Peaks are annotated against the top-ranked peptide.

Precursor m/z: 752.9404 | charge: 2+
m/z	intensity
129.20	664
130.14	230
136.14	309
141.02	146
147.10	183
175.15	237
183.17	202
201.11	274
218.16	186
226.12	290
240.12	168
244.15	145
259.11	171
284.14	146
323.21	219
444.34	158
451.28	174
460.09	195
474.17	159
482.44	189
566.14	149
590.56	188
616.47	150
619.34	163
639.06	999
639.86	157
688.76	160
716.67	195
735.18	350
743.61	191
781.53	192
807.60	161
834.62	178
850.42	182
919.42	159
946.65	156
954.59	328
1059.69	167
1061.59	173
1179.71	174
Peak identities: y1-H2O 129.20, y1 147.10, a2 or y2-NH3 201.11, y2 218.16, y4 444.34, y11++ 590.56, y6 616.47, y12++ 639.06, b9 946.65, y9 954.59, b10 1061.59, y11 1179.71
Candidate peptides:
* DLPPKPQLGDLLAK, probability 0.99
Modified residues: none
Formula: C69H117N17O20
Calculated mass: 1503.8661 Da
Precursor mass error: +0.1 ppm
Matched intensity: 40%
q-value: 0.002
From protein: Arf-GAP with SH3 domain, ANK repeat and PH domain-containing protein 1 (Asap1, Q9QWY8)
Taxon: Mus musculus
Observed mass: 1503.866 Da

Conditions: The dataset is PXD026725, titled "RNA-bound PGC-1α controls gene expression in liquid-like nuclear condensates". The sample was taken from Mus musculus. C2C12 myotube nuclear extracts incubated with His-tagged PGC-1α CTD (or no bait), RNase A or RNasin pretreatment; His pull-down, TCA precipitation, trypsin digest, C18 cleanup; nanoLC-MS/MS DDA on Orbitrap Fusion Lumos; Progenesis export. Digestion protease: trypsin. Low-resolution MS/MS; allow 0.5 m/z on fragment masses.